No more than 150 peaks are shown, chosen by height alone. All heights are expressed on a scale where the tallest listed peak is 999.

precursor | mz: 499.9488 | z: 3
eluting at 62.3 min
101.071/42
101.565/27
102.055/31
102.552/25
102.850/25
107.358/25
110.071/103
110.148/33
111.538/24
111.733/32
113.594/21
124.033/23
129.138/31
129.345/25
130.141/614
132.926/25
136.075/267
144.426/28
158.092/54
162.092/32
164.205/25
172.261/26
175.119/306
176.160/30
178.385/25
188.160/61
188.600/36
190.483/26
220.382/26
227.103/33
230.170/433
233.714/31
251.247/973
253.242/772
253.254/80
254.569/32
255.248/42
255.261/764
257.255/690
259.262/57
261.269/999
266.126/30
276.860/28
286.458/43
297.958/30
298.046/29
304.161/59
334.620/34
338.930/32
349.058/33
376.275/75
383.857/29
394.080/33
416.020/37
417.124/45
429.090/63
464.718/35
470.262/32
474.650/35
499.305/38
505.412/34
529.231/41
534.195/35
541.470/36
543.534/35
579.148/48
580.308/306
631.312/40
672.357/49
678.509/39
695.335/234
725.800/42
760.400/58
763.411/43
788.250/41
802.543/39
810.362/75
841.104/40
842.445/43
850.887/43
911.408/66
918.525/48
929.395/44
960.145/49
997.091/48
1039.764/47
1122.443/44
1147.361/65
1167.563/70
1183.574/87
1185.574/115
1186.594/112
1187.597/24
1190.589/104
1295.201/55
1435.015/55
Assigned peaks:
- 175.119: y1 +R
- 304.161: y2 +E
- 580.308: y4 +LY
- 695.335: y5 +D
- 810.362: y6 +D
- 911.408: y7 +T
- 918.525: b4
- 158.092: y1-NH3
- 102.055: Imm-E
- 136.075: Imm-Y
- 230.170: cleaved tag
- 129.138: tag reporter
- 130.141: tag reporter
Peptide call: [TMT6plex]-K[TMT6plex]TDDLYER
Match probability: 99%
Next best: n/a
Molecular formula: C60[13C]8H110N14[15N]2O21
Calculated mass: 1496.8241 Da
Precursor error: +0.3 ppm
Matched intensity: 25%
Bond coverage: 6 of 7
Source protein: Centrosomal protein CEP78 (MGAL_10B032412, A0A8B6HFQ9)
Location: 458-465
Taxon: Mytilus galloprovincialis
Measured neutral mass: 1496.825 Da
Stretches of unproven order: L5-Y6

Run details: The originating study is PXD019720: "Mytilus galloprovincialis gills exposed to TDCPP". The sample was obtained from Mytilus galloprovincialis. Sample details: run type: fraction series; material: gills; mixed conditions: control, solvent control (acetone) and TDCPP 10 µg/L at 7 and 28 days; extract: high pH reversed-phase peptide fraction; fraction: fraction 3. Digestion enzyme: trypsin. For these measurements the instrument was LTQ Orbitrap Elite.